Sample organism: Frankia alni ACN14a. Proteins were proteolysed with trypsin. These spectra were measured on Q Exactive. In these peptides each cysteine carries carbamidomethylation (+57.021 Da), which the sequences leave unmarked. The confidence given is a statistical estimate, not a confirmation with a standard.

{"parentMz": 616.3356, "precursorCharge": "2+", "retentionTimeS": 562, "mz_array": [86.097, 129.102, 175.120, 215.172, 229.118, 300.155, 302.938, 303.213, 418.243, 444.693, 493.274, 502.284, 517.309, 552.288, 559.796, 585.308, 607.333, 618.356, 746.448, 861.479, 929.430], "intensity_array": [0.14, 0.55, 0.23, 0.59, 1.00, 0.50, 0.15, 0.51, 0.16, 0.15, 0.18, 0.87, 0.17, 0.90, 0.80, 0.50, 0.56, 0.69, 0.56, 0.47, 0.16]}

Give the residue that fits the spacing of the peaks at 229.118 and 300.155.
With a residue mass of 71.037, alanine (A) matches the gap of 71.037.

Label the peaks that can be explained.
303.213 y2 +RK, 418.243 y3 +D, 517.309 y4 +V, 618.356 y5 +T, 746.448 y6 +K, 861.479 y7 +D, 502.284 y9++ +AA, 559.796 y10++ +D, 229.118 b2 +LD, 300.155 b3 +A, 129.102 y1-H2O, 493.274 y9-H2O++, 607.333 p-H2O++, 86.097 Imm-L/I

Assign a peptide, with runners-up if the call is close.
LDAADKTVDRK (0.99)